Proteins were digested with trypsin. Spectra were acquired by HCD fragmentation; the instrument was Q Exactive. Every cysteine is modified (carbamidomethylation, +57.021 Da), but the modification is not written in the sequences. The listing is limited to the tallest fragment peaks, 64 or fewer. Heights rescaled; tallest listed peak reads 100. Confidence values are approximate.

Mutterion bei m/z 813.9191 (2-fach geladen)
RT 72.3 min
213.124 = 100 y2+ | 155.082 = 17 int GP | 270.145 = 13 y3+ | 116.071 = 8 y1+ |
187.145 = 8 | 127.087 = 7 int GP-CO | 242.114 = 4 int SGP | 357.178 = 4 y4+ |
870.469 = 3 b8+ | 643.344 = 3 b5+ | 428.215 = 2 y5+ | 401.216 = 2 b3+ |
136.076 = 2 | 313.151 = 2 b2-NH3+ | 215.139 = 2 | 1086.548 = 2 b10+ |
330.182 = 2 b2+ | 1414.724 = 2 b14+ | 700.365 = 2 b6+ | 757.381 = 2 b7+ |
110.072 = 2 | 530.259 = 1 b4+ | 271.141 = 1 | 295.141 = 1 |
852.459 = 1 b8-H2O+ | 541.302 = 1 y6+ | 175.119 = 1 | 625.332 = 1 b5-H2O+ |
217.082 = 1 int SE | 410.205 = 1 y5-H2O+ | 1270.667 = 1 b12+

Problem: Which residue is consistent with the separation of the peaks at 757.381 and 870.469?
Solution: gap=113.088; residue=leucine or isoleucine (L/I); residue mass=113.084

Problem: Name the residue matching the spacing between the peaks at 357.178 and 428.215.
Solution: That is a gap of 71.037, so it matches alanine (A) (residue mass 71.037).

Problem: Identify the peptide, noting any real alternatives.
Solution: SK[+114.0429]AELGGISELASGPP
Reliability: 0.99
Other contenders: none